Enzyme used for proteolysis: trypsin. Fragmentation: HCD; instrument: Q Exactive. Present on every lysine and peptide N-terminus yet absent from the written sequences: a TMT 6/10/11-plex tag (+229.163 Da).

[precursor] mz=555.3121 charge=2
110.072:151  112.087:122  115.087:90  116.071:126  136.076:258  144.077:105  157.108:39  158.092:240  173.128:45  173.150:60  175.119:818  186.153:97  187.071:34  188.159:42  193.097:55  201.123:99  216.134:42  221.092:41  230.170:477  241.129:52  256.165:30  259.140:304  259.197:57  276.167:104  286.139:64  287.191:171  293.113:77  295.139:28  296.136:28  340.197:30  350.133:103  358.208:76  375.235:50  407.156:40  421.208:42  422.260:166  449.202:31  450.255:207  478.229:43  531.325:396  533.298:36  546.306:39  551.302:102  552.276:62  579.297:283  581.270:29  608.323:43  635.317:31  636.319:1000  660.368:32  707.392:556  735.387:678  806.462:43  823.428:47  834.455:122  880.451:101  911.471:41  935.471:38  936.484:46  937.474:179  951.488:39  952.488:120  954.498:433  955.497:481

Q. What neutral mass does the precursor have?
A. 1108.610 Da. Working: subtract the proton mass 1.00728 from the m/z, then multiply by 2.

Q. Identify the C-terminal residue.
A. R = arginine.

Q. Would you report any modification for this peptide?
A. No.

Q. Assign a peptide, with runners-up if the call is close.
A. GYEGVVTR, probability 0.99

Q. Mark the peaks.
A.
immonium R-NH3 112.087
immonium Y 136.076
y1-H2O 157.108
y1-NH3 158.092
internal VT-CO 173.128
y1 175.119
internal EG 187.071
internal VT 201.123
intact tag 230.170
internal GVV 256.165
y2-NH3 259.140
a1 259.197
y2 276.167
internal EGV 286.139
b1 287.191
internal YE 293.113
internal YEG 350.133
y3-NH3 358.208
y3 375.235
a2 422.260
internal YEGV 449.202
b2 450.255
y5 531.325
precursor-H2O++ 546.306
a3 551.302
b3 579.297
a4 608.323
b4 636.319
y6 660.368
a5 707.392
b5 735.387
a6 806.462
y7 823.428
b6 834.455

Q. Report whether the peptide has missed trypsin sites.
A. None were missed.